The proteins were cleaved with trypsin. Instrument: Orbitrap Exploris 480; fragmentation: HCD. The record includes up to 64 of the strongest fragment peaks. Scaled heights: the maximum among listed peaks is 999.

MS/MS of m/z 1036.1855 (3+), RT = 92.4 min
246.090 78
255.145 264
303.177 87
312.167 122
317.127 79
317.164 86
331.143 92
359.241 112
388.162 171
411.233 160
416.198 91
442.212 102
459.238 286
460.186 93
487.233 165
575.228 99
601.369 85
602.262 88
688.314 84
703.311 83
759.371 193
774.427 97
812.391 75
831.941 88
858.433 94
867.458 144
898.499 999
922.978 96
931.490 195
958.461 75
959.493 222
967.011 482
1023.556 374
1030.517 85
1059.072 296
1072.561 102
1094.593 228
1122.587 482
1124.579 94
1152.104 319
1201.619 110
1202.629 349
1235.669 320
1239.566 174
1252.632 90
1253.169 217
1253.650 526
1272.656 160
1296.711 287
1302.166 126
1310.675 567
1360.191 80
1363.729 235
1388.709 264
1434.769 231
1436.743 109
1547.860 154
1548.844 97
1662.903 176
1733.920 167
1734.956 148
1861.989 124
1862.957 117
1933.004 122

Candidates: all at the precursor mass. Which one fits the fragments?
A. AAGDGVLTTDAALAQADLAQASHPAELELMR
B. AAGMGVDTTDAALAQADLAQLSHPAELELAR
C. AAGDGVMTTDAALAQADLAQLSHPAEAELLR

B, AAGMGVDTTDAALAQADLAQLSHPAELELAR. b and y ions matched in the spectrum: 1 for A, 31 for B and 24 for C.

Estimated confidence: 0.99
Assigned peaks: 898.499: y8 | 1310.675: y25^2+ | 1122.587: y10 | 967.011: y18^2+ | 1023.556: y19^2+ | 1202.629: y23^2+ | 1235.669: y11 | 1152.104: y22^2+ | 1059.072: y20^2+ | 459.238: a6 | 1388.709: y27^2+ | 1363.729: y12 | 1434.769: y13 | 1094.593: y21^2+ | 1253.169: y24^2+ | 931.490: y17^2+ | 1662.903: y15 | 388.162: b5 | 1733.920: y16 | 487.233: b6 | 1547.860: y14 | 867.458: y16^2+ | 1302.166: y25-NH3^2+ | 1861.989: y17 | 1933.004: y18 | 359.241: y3 | 774.427: y14^2+ | 922.978: y17-NH3^2+ | 331.143: b4 | 831.941: y15^2+ | 602.262: b7 | 601.369: y5 | 1030.517: precursor-NH3^3+ | 703.311: b8 | 1360.191: y26^2+ | 317.127: internal AGMG | 246.090: internal GMG